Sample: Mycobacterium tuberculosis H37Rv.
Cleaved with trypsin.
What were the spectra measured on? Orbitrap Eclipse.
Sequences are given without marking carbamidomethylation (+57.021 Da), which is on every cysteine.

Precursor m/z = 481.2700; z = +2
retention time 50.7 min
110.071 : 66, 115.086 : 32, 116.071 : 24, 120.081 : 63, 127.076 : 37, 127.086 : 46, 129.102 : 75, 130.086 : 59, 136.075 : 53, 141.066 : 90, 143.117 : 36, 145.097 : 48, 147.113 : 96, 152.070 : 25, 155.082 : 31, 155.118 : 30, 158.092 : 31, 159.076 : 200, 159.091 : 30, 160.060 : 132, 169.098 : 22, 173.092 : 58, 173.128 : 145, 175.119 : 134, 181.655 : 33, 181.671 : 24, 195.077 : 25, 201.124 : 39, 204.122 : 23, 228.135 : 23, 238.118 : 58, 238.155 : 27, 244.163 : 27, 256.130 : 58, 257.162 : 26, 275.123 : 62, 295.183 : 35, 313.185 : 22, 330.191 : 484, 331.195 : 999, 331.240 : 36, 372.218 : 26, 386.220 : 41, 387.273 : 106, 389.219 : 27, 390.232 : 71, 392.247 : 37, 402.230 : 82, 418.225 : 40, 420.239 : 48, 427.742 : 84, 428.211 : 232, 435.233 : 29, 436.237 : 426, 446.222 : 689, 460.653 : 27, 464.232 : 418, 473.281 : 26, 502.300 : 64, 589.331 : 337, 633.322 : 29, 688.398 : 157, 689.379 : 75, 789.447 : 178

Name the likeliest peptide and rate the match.
  ATTVSDIVR: very strong

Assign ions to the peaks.
145.097 = a2, 155.082 = b2-H2O, 158.092 = y1-NH3, 173.092 = b2, 175.119 = y1, 256.130 = b3-H2O, 257.162 = y2-NH3, 386.220 = y7-H2O(2+), 387.273 = y3, 502.300 = y4, 589.331 = y5, 688.398 = y6, 789.447 = y7

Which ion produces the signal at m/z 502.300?
m/z 502.300, ion y4, the last 4 residues (DIVR), charge 1+.

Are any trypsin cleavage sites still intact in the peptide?
There are none.

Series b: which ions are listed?
b2.

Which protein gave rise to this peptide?
Possible transcriptional regulatory protein (Rv0135c, P96812), residues 35 to 43.